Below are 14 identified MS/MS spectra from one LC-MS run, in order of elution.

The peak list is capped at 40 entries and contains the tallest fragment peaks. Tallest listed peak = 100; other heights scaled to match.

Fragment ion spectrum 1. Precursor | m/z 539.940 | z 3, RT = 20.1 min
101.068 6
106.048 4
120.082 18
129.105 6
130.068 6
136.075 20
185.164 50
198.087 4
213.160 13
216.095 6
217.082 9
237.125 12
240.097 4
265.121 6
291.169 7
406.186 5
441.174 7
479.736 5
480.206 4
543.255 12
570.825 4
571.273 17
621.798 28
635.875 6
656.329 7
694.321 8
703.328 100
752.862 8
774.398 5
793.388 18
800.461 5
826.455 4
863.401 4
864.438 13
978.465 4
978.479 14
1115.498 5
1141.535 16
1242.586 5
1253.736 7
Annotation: [(291.169, "y3 +GSK"), (406.186, "y4 +D"), (543.255, "y5 +H"), (656.329, "y6 +L"), (793.388, "y7 +H"), (864.438, "y8 +A"), (978.479, "y9 +N"), (1141.535, "y10 +Y"), (571.273, "y10 2+"), (1242.586, "y11 +T"), (621.798, "y11 2+"), (703.328, "y12 2+ +Y"), (752.862, "y13 2+ +V"), (213.160, "b2 +LV"), (694.321, "y12-H2O 2+"), (185.164, "a2"), (136.075, "imm(Y)")]
Call: LVYTYNAHLHDGSK
Probability: 99%
Modified residues: none
Neutral mass: 1616.798 Da

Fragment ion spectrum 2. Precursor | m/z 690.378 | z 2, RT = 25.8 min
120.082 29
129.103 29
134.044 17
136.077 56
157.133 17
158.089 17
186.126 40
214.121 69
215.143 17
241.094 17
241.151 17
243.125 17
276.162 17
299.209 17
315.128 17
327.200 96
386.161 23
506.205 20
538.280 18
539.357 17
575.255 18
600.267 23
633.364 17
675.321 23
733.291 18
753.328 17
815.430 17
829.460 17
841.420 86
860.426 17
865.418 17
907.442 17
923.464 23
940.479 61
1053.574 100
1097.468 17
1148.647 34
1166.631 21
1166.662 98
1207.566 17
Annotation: [(841.420, "y8"), (940.479, "y9 +V"), (1053.574, "y10 +L"), (1166.662, "y11 +L"), (633.364, "y12 2+ +V"), (214.121, "b2 +NV"), (327.200, "b3 +L"), (539.357, "b5 +LV"), (129.103, "y1-H2O"), (923.464, "y9-NH3"), (1148.647, "y11-H2O"), (186.126, "a2"), (299.209, "a3")]
Call: NVLLVNSGADHLK
Probability: 90%
Modified residues: none
Neutral mass: 1378.741 Da

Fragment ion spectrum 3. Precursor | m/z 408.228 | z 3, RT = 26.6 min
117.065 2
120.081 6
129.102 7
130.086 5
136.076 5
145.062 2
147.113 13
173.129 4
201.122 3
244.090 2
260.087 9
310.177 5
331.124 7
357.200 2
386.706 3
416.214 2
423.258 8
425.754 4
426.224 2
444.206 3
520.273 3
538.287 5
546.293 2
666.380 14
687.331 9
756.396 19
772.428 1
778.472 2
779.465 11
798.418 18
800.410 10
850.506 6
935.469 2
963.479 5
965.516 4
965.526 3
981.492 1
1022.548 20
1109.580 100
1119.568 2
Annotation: [(147.113, "y1 +K"), (310.177, "y2 +Y"), (423.258, "y3 +L"), (538.287, "y4 +D"), (666.380, "y5 +K"), (779.465, "y6 +L"), (850.506, "y7 +A"), (425.754, "y7 2+"), (965.526, "y8 +D"), (1022.548, "y9 +G"), (1109.580, "y10 +S"), (201.122, "b2 +IS"), (444.206, "b5 +GDA"), (800.410, "b8 +LKD"), (129.102, "y1-H2O"), (130.086, "y1-NH3"), (520.273, "y4-H2O"), (546.293, "y10-H2O 2+"), (173.129, "a2"), (416.214, "a5"), (117.065, "internal SG-CO"), (145.062, "internal SG"), (244.090, "internal GDA"), (260.087, "internal SGD"), (331.124, "internal SGDA"), (136.076, "imm(Y)")]
Call: ISGDALKDLYK
Probability: 99%
Modified residues: none
Neutral mass: 1221.662 Da

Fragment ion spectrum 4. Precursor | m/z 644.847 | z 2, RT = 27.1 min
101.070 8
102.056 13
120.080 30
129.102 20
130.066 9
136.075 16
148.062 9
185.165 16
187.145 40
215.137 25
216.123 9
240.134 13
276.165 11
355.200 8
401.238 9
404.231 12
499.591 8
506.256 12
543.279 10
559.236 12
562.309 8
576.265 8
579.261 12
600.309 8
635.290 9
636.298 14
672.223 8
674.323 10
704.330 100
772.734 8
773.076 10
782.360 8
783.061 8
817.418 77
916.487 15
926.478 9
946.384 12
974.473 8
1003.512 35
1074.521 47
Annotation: [(704.330, "y7"), (817.418, "y8 +L"), (916.487, "y9 +V"), (1003.512, "y10 +S"), (215.137, "b2 +TL"), (355.200, "b4-H2O"), (187.145, "a2"), (101.070, "imm(Q)")]
Call: TLASVLGSQDAAR
Probability: 90%
Modified residues: none
Neutral mass: 1287.679 Da

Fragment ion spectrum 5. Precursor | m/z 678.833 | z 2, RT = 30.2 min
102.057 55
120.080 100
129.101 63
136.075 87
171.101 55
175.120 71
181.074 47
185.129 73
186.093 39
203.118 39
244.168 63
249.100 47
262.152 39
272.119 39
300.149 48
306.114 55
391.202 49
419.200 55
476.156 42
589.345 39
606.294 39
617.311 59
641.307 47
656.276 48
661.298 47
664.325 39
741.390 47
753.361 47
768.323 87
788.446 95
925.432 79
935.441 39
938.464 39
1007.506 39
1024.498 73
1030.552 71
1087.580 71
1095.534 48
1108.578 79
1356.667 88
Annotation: [(244.168, "y2 +PK"), (589.345, "y5 +PFT"), (938.464, "y8 +DAY"), (1108.578, "y10 +GI"), (249.100, "b2 +(-17.03)-QH"), (306.114, "b3 +G"), (419.200, "b4 +I"), (768.323, "b7 +DAY"), (129.101, "y1-H2O"), (1356.667, "prec"), (120.080, "imm(F)"), (136.075, "imm(Y)")]
Call: (-17.03)-QHGIDAYPFTPK
Probability: 90%
Modified residues: cyclisation to pyroglutamate on the N-terminus
Neutral mass: 1355.651 Da

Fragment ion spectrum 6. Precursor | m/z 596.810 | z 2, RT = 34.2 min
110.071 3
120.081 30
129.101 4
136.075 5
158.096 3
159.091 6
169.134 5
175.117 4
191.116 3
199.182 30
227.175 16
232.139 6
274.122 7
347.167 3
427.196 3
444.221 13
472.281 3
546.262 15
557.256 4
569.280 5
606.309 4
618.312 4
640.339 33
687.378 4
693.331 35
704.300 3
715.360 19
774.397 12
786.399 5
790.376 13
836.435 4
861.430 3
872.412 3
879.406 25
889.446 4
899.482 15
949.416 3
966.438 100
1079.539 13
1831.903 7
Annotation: [(175.117, "y1 +R"), (546.262, "y4 +NQE"), (693.331, "y5 +F"), (347.167, "y5 2+"), (879.406, "y6 +W"), (966.438, "y7 +S"), (1079.539, "y8 +L"), (227.175, "b2 +LL"), (889.446, "b7"), (949.416, "y7-NH3"), (199.182, "a2"), (120.081, "imm(F)"), (159.091, "imm(W)")]
Call: LLSWFNQER
Probability: 99%
Modified residues: none
Neutral mass: 1191.605 Da

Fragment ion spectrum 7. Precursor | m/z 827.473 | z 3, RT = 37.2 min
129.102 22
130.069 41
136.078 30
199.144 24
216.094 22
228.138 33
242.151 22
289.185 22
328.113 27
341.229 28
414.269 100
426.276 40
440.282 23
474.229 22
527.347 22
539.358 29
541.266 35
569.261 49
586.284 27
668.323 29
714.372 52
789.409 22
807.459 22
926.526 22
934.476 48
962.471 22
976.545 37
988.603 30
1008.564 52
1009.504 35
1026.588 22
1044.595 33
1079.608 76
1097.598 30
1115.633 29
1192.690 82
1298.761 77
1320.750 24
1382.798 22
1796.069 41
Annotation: [(414.269, "y4"), (527.347, "y5 +I"), (988.603, "y8 +WFK"), (1298.761, "y11 +PNV"), (1796.069, "y16"), (586.284, "b5"), (129.102, "y1-H2O"), (328.113, "b3-NH3"), (569.261, "b5-NH3"), (668.323, "b6-NH3"), (242.151, "internal LAG")]
Call: QESQIVLAGKQPNVWFKIPLGK
Probability: 90%
Modified residues: none
Neutral mass: 2479.397 Da

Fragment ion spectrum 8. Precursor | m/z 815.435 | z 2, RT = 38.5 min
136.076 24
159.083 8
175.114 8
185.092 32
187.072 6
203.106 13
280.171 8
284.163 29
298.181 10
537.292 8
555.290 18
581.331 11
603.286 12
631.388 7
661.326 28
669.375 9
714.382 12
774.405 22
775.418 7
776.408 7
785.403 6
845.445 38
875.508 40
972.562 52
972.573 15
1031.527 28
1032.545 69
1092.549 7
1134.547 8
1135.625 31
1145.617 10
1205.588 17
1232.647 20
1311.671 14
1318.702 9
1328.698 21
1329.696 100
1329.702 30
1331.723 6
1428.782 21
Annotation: [(661.326, "y6"), (774.405, "y7 +I"), (845.445, "y8 +A"), (1031.527, "y9 +W"), (1328.698, "y12 +PSI"), (714.382, "y13 2+ +V"), (203.106, "b2 +TT"), (1311.671, "y12-NH3"), (185.092, "b2-H2O"), (284.163, "b3-H2O"), (581.331, "b6-H2O"), (555.290, "internal PSIWA"), (1329.702, "y12 iso1")]
Call: TTVPSIWAIGDVTNR
Probability: 90%
Modified residues: none
Neutral mass: 1628.855 Da

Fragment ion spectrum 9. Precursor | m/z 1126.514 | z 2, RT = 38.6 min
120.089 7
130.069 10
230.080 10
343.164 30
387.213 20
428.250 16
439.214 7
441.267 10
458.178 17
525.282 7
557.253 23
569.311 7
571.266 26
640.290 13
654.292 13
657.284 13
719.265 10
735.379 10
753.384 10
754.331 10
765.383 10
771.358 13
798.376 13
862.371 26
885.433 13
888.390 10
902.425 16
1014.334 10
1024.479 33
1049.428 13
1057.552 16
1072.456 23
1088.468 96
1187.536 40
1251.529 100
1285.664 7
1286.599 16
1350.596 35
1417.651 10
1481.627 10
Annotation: [(862.371, "y6"), (1088.468, "y8 +PE"), (1251.529, "y9 +Y"), (1350.596, "y10 +V"), (1481.627, "y11 +M"), (343.164, "b3 +IND"), (571.266, "b5 +LD"), (902.425, "b8 +VTM"), (798.376, "y6-CH4SO"), (1187.536, "y9-CH4SO"), (1286.599, "y10-CH4SO"), (439.214, "b4-NH3"), (753.384, "b7-H2O")]
Call: INDLDVTMVYPEPWC(+57.02)M(+15.99)PR
Probability: 90%
Modified residues: carbamidomethylation on C15 and oxidation on M16
Neutral mass: 2251.013 Da

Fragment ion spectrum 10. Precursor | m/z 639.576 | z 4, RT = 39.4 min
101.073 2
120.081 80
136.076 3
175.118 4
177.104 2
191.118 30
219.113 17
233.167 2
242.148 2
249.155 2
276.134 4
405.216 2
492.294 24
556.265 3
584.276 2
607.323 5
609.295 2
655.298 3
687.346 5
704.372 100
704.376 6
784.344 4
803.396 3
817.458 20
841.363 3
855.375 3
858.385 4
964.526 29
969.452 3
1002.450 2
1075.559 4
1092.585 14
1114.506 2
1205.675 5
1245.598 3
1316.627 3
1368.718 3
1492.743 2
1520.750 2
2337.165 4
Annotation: [(175.118, "y1 +R"), (492.294, "y4 +GFL"), (607.323, "y5 +D"), (704.372, "y6 +P"), (817.458, "y7 +L"), (964.526, "y8 +F"), (1092.585, "y9 +Q"), (1205.675, "y10 +L"), (1368.718, "y11 +Y"), (2337.165, "y20"), (803.396, "y21 3+ +A"), (219.113, "b2 +FA"), (276.134, "b3 +G"), (1002.450, "b9"), (687.346, "y6-NH3"), (1075.559, "y9-NH3"), (784.344, "b7-H2O"), (855.375, "b8-H2O"), (191.118, "a2"), (242.148, "internal LQ"), (405.216, "internal YLQ"), (120.081, "imm(F)"), (136.076, "imm(Y)")]
Call: FAGFQNHAEGKYLQFLPDGFLR
Probability: 99%
Modified residues: none
Neutral mass: 2554.275 Da

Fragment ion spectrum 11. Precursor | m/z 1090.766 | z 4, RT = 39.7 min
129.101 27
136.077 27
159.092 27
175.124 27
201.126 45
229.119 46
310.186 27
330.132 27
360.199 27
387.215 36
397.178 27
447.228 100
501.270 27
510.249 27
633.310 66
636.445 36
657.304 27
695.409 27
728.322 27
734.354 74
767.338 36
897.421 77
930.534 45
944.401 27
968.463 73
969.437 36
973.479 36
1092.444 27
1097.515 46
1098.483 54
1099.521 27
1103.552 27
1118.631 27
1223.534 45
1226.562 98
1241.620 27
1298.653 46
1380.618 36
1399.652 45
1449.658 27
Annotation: [(360.199, "y3 +QGR"), (447.228, "y4 +S"), (633.310, "y5 +W"), (734.354, "y6 +T"), (897.421, "y7 +Y"), (968.463, "y8 +A"), (1097.515, "y9 +E"), (1226.562, "y10 +E"), (229.119, "b2 +EV"), (1223.534, "b11"), (1380.618, "y12-H2O"), (510.249, "b5-H2O"), (657.304, "b6-H2O"), (728.322, "b7-H2O"), (201.126, "a2"), (330.132, "internal AEE"), (136.077, "imm(Y)"), (159.092, "imm(W)")]
Call: EVVEAM(+15.99)ASFNEKPLILALSNPTSQSEC(+57.02)TAEEAYTWSQGR
Probability: 90%
Modified residues: oxidation on M6 and carbamidomethylation on C27
Neutral mass: 4359.035 Da

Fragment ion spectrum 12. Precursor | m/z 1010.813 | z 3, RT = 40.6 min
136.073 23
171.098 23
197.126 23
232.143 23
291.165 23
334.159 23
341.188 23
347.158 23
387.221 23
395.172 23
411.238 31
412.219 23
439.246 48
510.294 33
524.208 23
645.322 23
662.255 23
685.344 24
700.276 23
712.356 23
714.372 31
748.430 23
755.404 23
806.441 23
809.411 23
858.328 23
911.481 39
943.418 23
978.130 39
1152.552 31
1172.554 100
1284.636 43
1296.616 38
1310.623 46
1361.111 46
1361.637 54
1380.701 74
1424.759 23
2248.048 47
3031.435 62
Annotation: [(748.430, "y7"), (911.481, "y8 +Y"), (1310.623, "y11 +HDF"), (712.356, "y12 2+ +I"), (2248.048, "y20"), (1296.616, "y23 2+ +AC(+57.02)L"), (1361.111, "y24 2+ +E"), (197.126, "b2 +VP"), (510.294, "b5 +LEA"), (1172.554, "y21-NH3 2+"), (136.073, "imm(Y)")]
Call: VPLEAC(+57.02)LASFSSSEEIHDFYSTALQTK
Probability: 90%
Modified residues: carbamidomethylation on C6
Neutral mass: 3029.417 Da

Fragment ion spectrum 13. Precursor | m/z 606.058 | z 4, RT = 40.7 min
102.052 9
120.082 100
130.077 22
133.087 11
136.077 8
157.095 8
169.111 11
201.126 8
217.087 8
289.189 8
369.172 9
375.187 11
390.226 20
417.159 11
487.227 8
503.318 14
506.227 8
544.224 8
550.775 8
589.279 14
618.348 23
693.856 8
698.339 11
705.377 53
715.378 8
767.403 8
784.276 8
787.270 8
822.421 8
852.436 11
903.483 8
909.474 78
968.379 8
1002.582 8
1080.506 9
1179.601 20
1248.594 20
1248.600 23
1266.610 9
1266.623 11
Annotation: [(289.189, "y3 +AAK"), (503.318, "y5 +LT"), (618.348, "y6 +D"), (705.377, "y7 +S"), (852.436, "y8 +F"), (909.474, "y9 +G"), (822.421, "b8"), (1179.601, "b11 +ELD"), (1266.610, "b12 +S"), (201.126, "y2-NH3"), (1248.600, "b12-H2O"), (698.339, "b13-H2O 2+"), (157.095, "internal VG"), (120.082, "imm(F)")]
Call: APIQAHFGELDSFVGFSDLTAAK
Probability: 90%
Modified residues: none
Neutral mass: 2420.203 Da

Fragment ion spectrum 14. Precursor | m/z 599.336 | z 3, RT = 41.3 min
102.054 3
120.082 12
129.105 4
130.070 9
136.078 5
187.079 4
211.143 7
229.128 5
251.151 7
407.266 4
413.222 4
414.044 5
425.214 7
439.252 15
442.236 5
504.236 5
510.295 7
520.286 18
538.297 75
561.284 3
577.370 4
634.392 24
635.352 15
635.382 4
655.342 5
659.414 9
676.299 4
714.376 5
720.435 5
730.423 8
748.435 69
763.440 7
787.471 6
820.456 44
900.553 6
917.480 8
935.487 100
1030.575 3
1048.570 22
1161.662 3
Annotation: [(407.266, "y3 +FIK"), (577.370, "y5 +GL"), (634.392, "y6 +G"), (763.440, "y7 +E"), (820.456, "y8 +G"), (935.487, "y9 +D"), (1048.570, "y10 +L"), (1161.662, "y11 +L"), (251.151, "b2 +HL"), (425.214, "b4 +SS"), (538.297, "b5 +L"), (635.352, "b6 +P"), (748.435, "b7 +L"), (917.480, "y9-H2O"), (520.286, "b5-H2O"), (730.423, "b7-H2O"), (211.143, "internal LP"), (439.252, "internal PLLD"), (102.054, "imm(E)"), (120.082, "imm(F)")]
Call: HLSSLPLLDGEGGLFIK
Probability: 99%
Modified residues: none
Neutral mass: 1794.986 Da

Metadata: Taxonomy: Cucumis melo var. momordica. The study characterises the proteome of extracellular vesicles isolated from melon phloem sap and asks how it changes in response to aphid infestation. Vesicle samples from aphid-infested and non-infested plants were analysed; each run holds two pooled samples, with two runs per condition. The peptides result from digestion with trypsin. Spectra were acquired on TripleTOF 5600.